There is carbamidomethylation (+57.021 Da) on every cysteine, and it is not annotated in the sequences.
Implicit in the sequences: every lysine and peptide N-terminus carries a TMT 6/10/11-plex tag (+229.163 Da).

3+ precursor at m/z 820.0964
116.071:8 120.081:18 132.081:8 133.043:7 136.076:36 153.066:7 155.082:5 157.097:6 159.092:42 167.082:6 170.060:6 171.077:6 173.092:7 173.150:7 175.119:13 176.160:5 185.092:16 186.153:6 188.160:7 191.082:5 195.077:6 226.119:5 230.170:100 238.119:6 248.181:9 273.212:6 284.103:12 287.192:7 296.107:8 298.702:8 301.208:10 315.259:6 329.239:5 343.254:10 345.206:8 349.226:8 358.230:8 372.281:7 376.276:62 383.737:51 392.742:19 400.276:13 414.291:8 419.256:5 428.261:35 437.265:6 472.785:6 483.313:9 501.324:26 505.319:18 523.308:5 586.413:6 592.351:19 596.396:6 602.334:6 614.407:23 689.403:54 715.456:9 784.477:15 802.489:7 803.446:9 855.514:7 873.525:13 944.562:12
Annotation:
- 376.276: y(1)
- 505.319: y(2)
- 592.351: y(3)
- 689.403: y(4)
- 345.206: y(4)++
- 803.446: y(5)
- 287.192: b(1)
- 400.276: b(2)
- 501.324: b(3)
- 614.407: b(4)
- 715.456: b(5)
- 802.489: b(6)
- 873.525: b(7)
- 944.562: b(8)
- 483.313: b(3)-H2O
- 596.396: b(4)-H2O
- 784.477: b(6)-H2O
- 855.514: b(7)-H2O
- 372.281: a(2)
- 586.413: a(4)
- 155.082: int(AT-H2O)
- 157.097: int(PS-CO)
- 167.082: int(PS-H2O)
- 173.092: int(AT)
- 185.092: int(PS)
- 133.043: C(cam) immonium
- 136.076: Y immonium
- 159.092: W immonium
- 230.170: tag ion
ID: GITITSAATTCYWNPSEK
Certainty: 99%
Mods: only the fixed ones | Calculated mass: 2457.2616 Da | Precursor mass error: +2.4 ppm | Explained intensity: 62% | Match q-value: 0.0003 | Protein match: Tr-type G domain-containing protein (EHUX00137_LOCUS10795, A0A7S3RYX1) | Residues: 124-141 | Precursor neutral mass: 2457.267 Da

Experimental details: The analysed material came from Emiliania huxleyi. Proteolysis: trypsin. Instrument used: Q Exactive HF. Fragmentation used: HCD.